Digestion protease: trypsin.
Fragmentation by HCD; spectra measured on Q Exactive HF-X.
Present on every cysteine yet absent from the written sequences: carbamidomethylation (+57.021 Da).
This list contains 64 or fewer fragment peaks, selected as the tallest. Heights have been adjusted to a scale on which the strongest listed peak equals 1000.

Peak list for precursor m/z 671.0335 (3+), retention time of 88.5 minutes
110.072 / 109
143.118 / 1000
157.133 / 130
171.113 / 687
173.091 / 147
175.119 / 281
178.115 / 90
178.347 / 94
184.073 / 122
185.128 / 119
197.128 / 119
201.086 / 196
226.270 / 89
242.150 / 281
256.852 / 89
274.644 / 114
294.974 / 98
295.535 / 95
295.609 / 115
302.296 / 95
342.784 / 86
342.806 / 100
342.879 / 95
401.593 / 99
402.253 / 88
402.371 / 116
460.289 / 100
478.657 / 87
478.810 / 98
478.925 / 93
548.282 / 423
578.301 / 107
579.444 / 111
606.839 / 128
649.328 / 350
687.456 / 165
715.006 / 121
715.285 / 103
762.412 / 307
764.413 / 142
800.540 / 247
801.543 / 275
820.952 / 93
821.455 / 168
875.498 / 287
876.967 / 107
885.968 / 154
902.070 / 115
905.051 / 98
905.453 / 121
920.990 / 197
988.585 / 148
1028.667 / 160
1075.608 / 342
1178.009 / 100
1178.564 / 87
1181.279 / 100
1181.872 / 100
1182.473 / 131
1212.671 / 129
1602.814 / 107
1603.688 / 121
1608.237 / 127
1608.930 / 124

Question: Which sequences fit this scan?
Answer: GLAELSDLHSLLLTPFER (confident)

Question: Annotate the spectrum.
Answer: imm H (110.072) | a2 (143.118) | internal-LA-CO (157.133) | b2 (171.113) | internal-AE-CO (173.091) | y1 (175.119) | internal-LA (185.128) | internal-AE (201.086) | b3 (242.150) | y4^2 (274.644) | y4 (548.282) | y10^2 (606.839) | y5 (649.328) | y6 (762.412) | y13^2 (764.413) | y14^2 (820.952) | y14^2 13C (821.455) | y7 (875.498) | y15-NH3^2 (876.967) | y16^2 (920.990) | y8 (988.585) | y9 (1075.608) | y10 (1212.671)

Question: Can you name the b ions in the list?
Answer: b2 and b3.

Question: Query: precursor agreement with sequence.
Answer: Referenced to the computed m/z of 671.0335, the error is 0.0 ppm.

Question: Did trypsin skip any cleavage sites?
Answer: None were missed.